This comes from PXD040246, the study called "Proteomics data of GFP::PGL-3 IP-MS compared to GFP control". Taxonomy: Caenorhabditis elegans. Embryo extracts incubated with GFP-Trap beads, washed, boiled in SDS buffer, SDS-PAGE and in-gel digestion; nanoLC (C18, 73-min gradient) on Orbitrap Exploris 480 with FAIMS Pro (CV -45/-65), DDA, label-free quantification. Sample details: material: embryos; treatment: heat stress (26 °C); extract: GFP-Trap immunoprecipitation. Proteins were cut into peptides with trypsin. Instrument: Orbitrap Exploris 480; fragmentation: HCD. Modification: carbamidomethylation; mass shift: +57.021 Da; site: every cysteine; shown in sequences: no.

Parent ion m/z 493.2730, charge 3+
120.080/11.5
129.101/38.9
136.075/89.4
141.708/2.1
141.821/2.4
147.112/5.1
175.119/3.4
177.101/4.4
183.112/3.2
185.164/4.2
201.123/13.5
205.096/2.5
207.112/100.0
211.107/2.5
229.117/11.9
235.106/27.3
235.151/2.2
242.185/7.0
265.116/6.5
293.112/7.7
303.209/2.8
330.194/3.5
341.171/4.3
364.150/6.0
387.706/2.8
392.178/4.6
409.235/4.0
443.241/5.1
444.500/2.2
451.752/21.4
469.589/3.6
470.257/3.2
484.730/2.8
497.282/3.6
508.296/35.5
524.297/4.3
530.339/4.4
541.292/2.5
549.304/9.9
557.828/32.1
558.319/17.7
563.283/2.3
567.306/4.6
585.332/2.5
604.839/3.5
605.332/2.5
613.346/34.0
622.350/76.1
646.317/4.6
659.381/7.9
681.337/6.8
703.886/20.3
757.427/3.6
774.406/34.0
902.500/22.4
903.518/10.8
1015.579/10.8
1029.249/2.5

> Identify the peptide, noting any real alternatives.
AYEVLKDENLRK (very high, 99%)

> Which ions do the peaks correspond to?
129.101,y1-H2O
136.075,immonium Y
147.112,y1
201.123,int EV-CO
207.112,a2
211.107,int EV-H2O
229.117,int EV
235.106,b2
242.185,int LK
265.116,int YE-CO
293.112,int YE
303.209,y2
330.194,y5 2+
364.150,b3
387.706,y6 2+
392.178,int YEV
443.241,y7-NH3 2+
451.752,y7 2+
469.589,y11 3+
508.296,y8 2+
530.339,y4
557.828,y9 2+
613.346,y10-H2O 2+
622.350,y10 2+
659.381,y5
703.886,y11 2+
774.406,y6
902.500,y7
1015.579,y8